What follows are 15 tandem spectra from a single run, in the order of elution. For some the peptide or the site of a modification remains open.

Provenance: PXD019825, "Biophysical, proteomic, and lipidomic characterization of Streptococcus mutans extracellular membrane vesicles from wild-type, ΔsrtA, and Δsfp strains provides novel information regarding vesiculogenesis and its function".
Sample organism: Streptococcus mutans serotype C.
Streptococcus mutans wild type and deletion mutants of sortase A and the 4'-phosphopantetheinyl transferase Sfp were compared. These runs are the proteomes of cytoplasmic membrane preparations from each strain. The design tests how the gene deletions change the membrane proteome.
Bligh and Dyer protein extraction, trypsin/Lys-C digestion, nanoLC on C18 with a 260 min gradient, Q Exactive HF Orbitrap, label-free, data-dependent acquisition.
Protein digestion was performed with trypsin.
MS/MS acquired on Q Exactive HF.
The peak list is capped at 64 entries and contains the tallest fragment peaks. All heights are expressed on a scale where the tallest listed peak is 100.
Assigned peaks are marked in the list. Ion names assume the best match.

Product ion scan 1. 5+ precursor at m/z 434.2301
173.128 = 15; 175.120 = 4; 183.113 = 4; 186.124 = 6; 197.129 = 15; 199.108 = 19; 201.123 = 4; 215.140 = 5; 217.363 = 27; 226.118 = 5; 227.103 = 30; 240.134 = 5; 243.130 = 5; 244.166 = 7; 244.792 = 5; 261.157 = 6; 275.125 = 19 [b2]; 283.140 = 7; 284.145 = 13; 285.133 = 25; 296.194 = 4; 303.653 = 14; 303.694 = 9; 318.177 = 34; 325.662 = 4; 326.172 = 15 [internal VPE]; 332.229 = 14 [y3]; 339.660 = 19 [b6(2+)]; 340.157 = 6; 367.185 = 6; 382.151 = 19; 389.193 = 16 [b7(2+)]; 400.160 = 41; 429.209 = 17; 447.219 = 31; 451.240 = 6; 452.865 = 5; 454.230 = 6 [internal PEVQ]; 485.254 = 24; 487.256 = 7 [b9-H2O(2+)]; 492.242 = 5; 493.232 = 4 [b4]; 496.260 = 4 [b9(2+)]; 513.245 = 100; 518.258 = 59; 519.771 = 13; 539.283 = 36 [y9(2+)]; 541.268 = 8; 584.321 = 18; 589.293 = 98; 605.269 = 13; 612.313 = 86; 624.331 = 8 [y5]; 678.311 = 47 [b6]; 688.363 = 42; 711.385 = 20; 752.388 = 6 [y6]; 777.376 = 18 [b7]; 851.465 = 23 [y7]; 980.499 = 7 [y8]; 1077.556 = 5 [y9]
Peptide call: HHFAGQVITVPEVQYEGKK (confidence 0.99)
Mods: none
Chemical formula: C99H151N27O28
Explained intensity: 22%
Bond coverage: 11 of 18
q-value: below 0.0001
Order taken from the database: F3-A4, G5-Q6, I8-T9, Y15-E16, G17-K19

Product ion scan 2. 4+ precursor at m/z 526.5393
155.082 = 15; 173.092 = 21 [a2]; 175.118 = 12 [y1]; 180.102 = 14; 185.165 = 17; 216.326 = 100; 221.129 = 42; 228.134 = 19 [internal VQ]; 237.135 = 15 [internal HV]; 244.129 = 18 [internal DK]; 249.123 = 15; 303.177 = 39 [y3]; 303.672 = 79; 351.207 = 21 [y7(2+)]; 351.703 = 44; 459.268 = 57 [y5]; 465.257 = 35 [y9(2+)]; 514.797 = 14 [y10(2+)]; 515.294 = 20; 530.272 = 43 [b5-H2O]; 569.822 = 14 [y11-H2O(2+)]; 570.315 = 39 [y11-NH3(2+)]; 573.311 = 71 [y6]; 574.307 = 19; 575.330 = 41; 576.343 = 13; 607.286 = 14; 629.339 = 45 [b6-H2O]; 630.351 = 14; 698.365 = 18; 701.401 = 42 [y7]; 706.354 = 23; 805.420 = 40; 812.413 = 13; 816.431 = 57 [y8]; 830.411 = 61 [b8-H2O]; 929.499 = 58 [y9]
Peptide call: EAPIHVSNVQVLDKNGVAGR (confidence 0.90)
Mods: none
Chemical formula: C90H151N29O29
Explained intensity: 56%
Bond coverage: 8 of 19
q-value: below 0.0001
Order taken from the database: E1-Q10, G16-V17, A18-G19

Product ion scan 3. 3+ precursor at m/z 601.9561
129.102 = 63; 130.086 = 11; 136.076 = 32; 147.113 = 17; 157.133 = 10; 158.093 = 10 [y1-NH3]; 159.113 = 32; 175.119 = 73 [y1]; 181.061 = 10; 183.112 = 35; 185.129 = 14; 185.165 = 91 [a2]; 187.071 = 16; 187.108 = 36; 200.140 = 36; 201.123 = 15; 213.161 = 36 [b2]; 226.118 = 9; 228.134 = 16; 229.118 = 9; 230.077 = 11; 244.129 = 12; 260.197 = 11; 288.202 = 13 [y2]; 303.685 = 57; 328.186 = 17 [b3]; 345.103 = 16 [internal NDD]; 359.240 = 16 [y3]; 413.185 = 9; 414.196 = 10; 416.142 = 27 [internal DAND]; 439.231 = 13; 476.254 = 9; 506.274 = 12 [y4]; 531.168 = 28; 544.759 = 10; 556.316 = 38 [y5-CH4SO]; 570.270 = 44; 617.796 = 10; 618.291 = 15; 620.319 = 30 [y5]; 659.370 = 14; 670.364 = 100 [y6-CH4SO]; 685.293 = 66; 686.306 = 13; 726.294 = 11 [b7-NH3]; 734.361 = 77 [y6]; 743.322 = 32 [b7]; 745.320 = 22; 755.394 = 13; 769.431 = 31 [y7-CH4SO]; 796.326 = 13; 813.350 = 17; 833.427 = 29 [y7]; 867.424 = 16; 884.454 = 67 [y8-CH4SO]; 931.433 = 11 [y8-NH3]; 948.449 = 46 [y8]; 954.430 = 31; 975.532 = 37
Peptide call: LVDANDDIDVNNM(+15.99)ALR (confidence 0.99)
Mods: oxidation on M13
Chemical formula: C73H122N22O29S
Explained intensity: 48%
Bond coverage: 11 of 15
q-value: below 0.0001
Order taken from the database: L1-V2, A4-D7

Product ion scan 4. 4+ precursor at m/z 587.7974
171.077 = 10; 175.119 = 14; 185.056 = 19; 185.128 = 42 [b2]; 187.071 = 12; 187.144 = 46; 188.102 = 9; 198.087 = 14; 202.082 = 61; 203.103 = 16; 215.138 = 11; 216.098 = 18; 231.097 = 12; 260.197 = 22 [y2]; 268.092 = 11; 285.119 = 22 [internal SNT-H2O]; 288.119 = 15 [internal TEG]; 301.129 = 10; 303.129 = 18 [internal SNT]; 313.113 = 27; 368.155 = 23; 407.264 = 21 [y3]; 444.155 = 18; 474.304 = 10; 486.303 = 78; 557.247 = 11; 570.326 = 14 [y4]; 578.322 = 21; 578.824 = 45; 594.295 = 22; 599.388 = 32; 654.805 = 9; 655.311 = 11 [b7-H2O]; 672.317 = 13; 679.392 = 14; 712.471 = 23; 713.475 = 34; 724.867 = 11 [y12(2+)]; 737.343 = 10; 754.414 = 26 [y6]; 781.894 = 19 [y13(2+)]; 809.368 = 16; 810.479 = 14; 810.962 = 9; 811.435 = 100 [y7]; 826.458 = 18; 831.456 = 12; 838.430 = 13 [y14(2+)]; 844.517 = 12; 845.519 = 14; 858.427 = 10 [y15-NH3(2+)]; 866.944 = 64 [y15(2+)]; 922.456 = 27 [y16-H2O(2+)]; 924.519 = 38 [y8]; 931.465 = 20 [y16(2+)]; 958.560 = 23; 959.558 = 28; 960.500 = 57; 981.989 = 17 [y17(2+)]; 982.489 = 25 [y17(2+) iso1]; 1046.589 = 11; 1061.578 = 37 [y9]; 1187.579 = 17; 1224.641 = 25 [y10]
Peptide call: AISNTEGLNSHYHIGPSYFLK (confidence 0.99)
Mods: none
Chemical formula: C107H158N28O32
Explained intensity: 40%
Bond coverage: 15 of 20
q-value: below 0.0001
Order taken from the database: A1-I2, S3-N4, S10-H11, P16-S17, L20-K21

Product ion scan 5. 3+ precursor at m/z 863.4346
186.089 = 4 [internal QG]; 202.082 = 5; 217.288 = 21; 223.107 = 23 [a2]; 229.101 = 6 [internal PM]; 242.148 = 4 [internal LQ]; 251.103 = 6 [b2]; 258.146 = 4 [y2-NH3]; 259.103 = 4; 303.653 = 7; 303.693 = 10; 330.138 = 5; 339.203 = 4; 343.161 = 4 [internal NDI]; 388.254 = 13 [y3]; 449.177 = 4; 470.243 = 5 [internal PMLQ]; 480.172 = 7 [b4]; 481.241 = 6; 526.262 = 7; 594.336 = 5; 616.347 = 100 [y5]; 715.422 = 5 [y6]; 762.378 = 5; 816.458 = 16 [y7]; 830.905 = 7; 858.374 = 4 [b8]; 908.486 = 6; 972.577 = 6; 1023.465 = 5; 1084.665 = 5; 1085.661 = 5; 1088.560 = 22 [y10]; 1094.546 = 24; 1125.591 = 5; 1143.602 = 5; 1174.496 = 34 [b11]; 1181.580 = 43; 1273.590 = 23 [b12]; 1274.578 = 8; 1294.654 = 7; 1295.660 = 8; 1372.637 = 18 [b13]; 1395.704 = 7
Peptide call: SYNDIAGHSTQVVQGNTTVPMLQK (confidence 0.90)
Mods: none
Chemical formula: C110H178N32O38S
Explained intensity: 57%
Bond coverage: 11 of 23
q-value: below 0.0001
Order taken from the database: S1-Y2, N3-D4, I5-H8, S9-Q11, G15-T17, P20-M21, L22-K24

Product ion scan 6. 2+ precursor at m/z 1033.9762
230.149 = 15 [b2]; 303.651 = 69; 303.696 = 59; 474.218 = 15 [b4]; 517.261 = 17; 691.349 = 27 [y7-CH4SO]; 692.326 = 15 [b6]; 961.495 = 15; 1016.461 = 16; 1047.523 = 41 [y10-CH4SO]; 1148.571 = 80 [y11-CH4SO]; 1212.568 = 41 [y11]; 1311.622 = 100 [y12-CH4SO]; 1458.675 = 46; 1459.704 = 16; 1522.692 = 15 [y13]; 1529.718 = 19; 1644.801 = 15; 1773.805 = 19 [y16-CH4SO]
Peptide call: TKEDAFYTNLEFGTAGM(+15.99)R (confidence 0.90)
Mods: oxidation on M17
Chemical formula: C90H135N23O31S
Explained intensity: 57%
Bond coverage: 5 of 17
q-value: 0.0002
Order taken from the database: T1-K2, E3-D4, T8-R18

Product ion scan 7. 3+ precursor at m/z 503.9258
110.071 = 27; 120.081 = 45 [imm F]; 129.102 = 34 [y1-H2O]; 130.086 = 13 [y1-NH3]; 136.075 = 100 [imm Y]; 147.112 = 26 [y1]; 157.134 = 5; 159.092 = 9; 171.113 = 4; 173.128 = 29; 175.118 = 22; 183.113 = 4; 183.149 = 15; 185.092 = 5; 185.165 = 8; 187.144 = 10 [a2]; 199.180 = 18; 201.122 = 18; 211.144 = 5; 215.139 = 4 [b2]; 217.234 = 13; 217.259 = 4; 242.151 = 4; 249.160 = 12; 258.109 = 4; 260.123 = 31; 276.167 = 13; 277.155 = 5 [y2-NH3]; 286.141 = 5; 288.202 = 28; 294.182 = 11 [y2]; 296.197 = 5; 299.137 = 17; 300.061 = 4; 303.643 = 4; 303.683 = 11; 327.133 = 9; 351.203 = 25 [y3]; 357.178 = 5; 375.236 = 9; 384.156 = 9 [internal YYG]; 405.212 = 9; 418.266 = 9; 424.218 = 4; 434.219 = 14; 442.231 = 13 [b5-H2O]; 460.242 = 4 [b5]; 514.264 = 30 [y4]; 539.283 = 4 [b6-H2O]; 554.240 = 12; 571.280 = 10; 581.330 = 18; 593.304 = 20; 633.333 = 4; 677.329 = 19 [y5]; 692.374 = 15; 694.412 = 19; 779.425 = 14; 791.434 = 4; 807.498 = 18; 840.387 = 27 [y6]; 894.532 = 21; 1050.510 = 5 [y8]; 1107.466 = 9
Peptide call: LTSSAPIYYYGFK (confidence 0.99)
Mods: none
Chemical formula: C74H104N14O20
Explained intensity: 41%
Bond coverage: 8 of 12
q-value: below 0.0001
Order taken from the database: L1-T2, S3-A5, P6-I7

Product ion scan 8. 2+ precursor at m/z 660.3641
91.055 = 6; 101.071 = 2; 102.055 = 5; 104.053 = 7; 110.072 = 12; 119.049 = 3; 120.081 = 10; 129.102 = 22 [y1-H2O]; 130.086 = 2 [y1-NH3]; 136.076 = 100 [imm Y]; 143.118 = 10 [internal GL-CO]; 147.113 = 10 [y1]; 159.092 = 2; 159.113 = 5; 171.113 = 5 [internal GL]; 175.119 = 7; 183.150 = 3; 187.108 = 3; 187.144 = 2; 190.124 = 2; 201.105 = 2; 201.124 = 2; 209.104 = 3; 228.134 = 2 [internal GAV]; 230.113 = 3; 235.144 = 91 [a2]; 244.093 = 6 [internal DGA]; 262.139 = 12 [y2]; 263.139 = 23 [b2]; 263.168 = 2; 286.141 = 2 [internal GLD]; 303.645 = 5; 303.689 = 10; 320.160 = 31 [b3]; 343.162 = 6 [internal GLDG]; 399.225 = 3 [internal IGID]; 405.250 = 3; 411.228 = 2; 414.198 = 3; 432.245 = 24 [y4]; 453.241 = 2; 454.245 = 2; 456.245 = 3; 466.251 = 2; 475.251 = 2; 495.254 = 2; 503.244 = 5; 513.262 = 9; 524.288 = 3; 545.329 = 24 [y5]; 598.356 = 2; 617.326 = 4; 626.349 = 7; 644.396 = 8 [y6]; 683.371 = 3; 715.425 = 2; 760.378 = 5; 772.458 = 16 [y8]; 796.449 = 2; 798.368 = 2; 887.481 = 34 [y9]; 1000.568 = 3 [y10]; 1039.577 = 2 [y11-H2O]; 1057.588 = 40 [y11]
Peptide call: YVGLDGAVIGIDK (confidence 0.99)
Mods: none
Chemical formula: C60H98N14O19
Explained intensity: 75%
Bond coverage: 9 of 12
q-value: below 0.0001
Order taken from the database: Y1-V2, G6-A7, G10-I11

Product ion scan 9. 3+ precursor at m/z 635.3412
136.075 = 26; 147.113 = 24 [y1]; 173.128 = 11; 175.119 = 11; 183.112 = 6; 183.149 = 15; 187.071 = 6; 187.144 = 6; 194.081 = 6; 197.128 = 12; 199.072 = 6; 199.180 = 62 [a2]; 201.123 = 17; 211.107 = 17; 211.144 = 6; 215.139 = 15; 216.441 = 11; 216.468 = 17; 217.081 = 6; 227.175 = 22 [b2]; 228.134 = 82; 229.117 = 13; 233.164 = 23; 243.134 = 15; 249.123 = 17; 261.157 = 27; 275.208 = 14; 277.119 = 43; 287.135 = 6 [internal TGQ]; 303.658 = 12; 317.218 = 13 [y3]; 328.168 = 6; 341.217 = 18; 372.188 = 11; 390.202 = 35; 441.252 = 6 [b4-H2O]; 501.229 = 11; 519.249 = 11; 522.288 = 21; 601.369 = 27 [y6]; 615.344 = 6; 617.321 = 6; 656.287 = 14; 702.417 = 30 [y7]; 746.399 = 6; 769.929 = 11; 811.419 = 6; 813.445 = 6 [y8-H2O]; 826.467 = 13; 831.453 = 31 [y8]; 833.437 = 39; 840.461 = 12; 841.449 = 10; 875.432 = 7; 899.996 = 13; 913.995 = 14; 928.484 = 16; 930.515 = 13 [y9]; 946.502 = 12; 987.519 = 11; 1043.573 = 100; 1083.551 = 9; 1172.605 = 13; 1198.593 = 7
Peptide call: LIMTLGESEVETGQVAVK (confidence 0.90)
Mods: none
Chemical formula: C82H142N20O29S
Explained intensity: 22%
Bond coverage: 7 of 17
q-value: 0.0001
Order taken from the database: M3-E9, G13-V15, A16-V17

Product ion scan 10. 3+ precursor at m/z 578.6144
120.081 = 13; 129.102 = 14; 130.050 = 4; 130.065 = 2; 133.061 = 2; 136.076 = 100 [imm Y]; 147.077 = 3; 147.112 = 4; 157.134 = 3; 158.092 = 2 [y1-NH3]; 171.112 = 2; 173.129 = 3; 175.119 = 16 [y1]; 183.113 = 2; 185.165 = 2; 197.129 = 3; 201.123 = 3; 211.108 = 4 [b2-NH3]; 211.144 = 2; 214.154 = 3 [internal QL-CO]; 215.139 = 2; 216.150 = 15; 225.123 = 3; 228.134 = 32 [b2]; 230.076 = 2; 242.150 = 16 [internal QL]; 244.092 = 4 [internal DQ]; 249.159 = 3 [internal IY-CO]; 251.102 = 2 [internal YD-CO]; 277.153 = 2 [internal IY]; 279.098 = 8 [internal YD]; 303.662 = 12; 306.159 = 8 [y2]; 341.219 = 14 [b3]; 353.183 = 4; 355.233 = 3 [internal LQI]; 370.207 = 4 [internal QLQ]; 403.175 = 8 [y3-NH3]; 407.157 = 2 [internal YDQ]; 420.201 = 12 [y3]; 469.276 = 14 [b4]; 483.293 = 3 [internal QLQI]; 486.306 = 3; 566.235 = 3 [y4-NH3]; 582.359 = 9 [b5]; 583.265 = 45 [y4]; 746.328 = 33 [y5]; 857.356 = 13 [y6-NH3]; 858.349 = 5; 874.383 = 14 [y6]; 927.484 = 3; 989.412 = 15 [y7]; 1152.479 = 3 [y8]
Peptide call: VQLQIYDQYYNMR (confidence 0.99)
Mods: none
Chemical formula: C78H116N20O23S
Explained intensity: 78%
Bond coverage: 11 of 12
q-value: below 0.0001
Order taken from the database: V1-Q2

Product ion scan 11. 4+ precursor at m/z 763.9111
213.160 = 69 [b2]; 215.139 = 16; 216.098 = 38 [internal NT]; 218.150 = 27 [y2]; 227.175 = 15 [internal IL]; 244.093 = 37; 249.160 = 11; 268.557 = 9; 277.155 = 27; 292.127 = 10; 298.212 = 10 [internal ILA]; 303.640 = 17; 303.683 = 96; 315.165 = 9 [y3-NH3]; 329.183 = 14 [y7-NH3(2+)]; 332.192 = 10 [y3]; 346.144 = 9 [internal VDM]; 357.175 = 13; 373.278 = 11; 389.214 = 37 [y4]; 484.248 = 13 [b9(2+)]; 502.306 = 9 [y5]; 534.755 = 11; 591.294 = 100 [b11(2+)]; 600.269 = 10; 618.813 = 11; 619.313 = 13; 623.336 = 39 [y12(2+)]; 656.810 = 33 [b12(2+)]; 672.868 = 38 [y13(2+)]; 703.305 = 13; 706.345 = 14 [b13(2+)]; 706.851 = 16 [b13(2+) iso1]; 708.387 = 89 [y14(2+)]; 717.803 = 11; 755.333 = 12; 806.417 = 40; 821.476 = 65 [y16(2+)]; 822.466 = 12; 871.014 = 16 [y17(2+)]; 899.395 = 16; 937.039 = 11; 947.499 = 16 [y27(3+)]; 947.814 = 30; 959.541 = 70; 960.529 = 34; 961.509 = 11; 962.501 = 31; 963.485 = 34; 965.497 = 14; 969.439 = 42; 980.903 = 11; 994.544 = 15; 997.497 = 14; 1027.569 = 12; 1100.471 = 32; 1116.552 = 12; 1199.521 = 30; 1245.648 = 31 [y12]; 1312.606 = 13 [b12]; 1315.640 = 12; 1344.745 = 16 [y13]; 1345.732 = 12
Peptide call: IVTDKASHDVDMVILAVGFRPNTALGNAK (confidence 0.90)
Mods: none
Chemical formula: C134H222N38O41S
Explained intensity: 48%
Bond coverage: 12 of 28
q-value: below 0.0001
Order taken from the database: I1-V2, T3-D9, V10-D11, G18-A24, A28-K29

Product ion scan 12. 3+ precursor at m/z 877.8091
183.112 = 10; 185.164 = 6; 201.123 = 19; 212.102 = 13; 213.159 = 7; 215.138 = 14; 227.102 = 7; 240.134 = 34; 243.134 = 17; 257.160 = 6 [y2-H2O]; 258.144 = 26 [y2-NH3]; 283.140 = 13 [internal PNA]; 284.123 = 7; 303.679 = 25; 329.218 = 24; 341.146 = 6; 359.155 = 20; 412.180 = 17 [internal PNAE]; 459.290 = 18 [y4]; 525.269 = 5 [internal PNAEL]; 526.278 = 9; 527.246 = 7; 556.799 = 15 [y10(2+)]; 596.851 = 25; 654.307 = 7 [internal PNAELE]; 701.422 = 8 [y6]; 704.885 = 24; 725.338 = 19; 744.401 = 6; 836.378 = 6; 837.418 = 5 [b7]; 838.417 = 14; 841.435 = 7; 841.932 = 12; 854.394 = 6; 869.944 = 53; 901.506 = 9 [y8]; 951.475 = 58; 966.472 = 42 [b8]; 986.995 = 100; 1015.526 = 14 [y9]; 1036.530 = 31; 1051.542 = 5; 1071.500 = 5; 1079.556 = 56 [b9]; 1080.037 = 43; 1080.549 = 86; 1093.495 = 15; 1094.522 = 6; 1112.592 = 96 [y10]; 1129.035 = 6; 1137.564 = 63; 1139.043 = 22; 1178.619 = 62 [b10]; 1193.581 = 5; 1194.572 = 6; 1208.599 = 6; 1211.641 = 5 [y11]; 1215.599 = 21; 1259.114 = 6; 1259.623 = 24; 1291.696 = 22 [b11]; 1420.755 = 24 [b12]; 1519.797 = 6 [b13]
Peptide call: MLLQVHDEIVLEVPNAELEAIQK (confidence 0.99)
Mods: none
Chemical formula: C117H195N29O37S
Explained intensity: 34%
Bond coverage: 11 of 22
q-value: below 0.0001
Order taken from the database: M1-D7, A16-E17, L18-E19, A20-K23

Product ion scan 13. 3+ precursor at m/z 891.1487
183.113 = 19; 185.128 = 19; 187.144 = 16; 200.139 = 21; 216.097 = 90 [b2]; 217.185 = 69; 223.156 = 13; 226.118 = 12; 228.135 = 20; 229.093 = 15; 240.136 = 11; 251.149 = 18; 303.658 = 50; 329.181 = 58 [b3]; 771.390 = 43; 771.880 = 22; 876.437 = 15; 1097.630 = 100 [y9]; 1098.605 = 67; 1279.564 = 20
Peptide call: TNLIEELKNLDQYPLNDLLEKR (confidence 0.60)

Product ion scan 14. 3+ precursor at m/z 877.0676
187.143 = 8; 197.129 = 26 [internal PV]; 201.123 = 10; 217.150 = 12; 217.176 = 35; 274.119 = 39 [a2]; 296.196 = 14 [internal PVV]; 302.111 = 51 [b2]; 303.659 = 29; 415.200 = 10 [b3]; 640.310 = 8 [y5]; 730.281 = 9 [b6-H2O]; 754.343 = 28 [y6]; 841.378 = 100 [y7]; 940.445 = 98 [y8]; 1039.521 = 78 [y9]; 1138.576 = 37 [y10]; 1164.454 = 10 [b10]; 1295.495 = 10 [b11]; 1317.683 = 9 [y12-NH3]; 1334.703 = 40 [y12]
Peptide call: DWLDSMTEADMPVVVVSNNSYTR (confidence 0.90)
Mods: none
Chemical formula: C112H173N29O40S2
Explained intensity: 86%
Bond coverage: 10 of 22
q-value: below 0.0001
Order taken from the database: D1-W2, D4-D10, P12-V13, N19-R23

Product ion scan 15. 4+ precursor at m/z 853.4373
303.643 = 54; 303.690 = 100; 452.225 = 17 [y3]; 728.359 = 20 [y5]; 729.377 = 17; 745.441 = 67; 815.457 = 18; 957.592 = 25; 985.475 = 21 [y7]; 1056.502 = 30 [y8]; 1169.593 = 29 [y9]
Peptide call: IYEIQNIVEHELLQAGEYVIAQEYINYR (confidence 0.60)